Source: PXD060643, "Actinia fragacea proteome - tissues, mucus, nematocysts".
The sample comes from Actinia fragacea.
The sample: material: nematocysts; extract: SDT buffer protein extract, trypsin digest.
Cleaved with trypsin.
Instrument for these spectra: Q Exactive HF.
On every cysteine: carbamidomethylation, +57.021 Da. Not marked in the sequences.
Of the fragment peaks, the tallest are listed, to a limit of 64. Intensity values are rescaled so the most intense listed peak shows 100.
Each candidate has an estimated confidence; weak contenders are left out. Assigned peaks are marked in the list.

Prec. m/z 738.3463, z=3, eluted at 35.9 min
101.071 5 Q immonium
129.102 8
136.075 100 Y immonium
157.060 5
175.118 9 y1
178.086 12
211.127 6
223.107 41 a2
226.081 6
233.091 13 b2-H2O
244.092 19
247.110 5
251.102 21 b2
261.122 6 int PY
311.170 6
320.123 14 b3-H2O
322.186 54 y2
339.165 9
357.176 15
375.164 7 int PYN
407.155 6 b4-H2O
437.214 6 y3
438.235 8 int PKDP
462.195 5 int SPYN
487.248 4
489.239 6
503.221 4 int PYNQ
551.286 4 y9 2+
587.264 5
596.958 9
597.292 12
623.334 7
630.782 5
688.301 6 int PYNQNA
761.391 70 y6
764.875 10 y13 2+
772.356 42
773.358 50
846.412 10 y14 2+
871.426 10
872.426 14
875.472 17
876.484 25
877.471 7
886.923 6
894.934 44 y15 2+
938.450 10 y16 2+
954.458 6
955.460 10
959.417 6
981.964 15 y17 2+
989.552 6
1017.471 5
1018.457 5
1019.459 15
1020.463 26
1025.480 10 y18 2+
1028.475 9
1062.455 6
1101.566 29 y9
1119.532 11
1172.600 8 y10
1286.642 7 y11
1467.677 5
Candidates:
  YSSSPYNQNAPKDPQVDFR	99%
Calculated monoisotopic mass: 2212.0185 Da
Mass error: -0.6 ppm
Cleavages seen: 13 of 18
Neutral mass: 2212.017 Da
Order not fixed by the main ion series: N7-Q8, P11-D13, P14-V16